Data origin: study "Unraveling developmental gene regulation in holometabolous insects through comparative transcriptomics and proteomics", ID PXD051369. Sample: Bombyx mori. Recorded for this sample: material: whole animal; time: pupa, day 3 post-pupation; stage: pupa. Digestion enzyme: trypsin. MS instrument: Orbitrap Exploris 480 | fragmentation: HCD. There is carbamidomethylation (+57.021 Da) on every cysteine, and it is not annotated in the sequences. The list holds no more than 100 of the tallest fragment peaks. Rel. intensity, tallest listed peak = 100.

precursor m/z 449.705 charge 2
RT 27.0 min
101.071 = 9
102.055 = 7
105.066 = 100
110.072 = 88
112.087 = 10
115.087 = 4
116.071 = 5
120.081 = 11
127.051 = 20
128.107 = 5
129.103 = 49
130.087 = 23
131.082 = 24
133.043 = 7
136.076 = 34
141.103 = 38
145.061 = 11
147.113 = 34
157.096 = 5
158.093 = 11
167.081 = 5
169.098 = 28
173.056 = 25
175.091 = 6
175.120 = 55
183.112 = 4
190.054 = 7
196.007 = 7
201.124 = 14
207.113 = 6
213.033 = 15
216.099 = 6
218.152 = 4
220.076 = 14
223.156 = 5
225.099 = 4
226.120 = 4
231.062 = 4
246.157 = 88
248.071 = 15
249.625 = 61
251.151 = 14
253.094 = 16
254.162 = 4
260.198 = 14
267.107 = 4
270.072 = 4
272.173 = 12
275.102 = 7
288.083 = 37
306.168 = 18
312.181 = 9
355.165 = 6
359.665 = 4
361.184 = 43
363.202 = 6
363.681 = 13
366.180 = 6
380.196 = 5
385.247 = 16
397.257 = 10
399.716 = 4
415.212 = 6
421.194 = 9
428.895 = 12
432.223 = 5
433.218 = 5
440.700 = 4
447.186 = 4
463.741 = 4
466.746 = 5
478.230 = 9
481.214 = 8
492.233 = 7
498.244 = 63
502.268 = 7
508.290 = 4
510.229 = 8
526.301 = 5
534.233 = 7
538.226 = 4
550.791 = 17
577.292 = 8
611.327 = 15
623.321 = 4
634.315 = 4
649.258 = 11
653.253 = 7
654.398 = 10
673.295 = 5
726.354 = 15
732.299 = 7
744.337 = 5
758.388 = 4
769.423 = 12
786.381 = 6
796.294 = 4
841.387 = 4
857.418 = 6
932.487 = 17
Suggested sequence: GDDLHDAR [99%]
PTMs: none; Explained intensity: 45%; Backbone bonds with an ion: 7 of 7; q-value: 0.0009; Species: Bombyx mori; Stretches of unproven order: none
Peak annotations:
immonium H: 110.072
y2+: 246.157
y4+: 498.244
y4++: 249.625
y1+: 175.120
y3+: 361.184
b3+: 288.083
b2+: 173.056
y5++: 306.168
int. HD: 253.094
y5+: 611.327
y6+: 726.354
int. LH: 251.151
y6++: 363.681
a2+: 145.061
y1-NH3+: 158.093
immonium R-NH3: 112.087
y7++: 421.194
a5+: 510.229
y4-NH3+: 481.214
b6+: 653.253
int. DLH: 366.180
y6-NH3++: 355.165
int. LH-CO: 223.156
prec-H2O++: 440.700
int. DD: 231.062
int. HD-CO: 225.099
b3-H2O+: 270.072
b5+: 538.226
y7+: 841.387